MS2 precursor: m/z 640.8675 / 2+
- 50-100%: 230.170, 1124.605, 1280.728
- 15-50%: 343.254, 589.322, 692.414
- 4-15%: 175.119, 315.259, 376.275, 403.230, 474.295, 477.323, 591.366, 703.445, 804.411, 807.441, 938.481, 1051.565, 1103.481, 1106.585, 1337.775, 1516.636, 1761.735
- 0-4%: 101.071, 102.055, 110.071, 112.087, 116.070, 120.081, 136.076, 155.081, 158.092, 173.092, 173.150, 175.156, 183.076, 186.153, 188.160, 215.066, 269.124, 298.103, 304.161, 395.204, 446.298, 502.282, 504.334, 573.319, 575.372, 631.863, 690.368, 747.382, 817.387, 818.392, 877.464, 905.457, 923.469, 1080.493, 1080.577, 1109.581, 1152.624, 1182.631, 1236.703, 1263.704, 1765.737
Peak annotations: y1 +K(tmt) = 376.275, y2 +T = 477.323, y3 +N = 591.366, y4 +T = 692.414, y5 +D = 807.441, y6 +M = 938.481, b1 +(tmt)-L = 343.254, b2 +M = 474.295, b3 +D = 589.322, b4 +T = 690.368, b5 +N = 804.411, b6 +T = 905.457, a1 = 315.259, a2 = 446.298, a6 = 877.464, precursor-H2O++ = 631.863, precursor = 1280.728, intact tag = 230.170
First choice: (tmt)-LMDTNTK(tmt) (prob. 0.99)
Modifications: a TMT 6/10/11-plex tag on the N-terminus and a TMT 6/10/11-plex tag on K7; Precursor error: -0.6 ppm; Share of listed intensity explained: 60%; Bond coverage: 6 of 6; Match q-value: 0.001; Source protein: Serine/threonine-protein kinase mTOR (MTOR, P42345); Order not shown by the fragments: none

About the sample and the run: The analysed material came from Homo sapiens. Experimental condition: material: esophageal biopsy; multiplexed: Barrett's esophagus, paired adjacent normal and non-Barrett's control biopsies. Proteolytic enzyme: trypsin. MS used: Q Exactive HF-X. Fragments with a clear isotope pattern were recalculated as singly charged ions.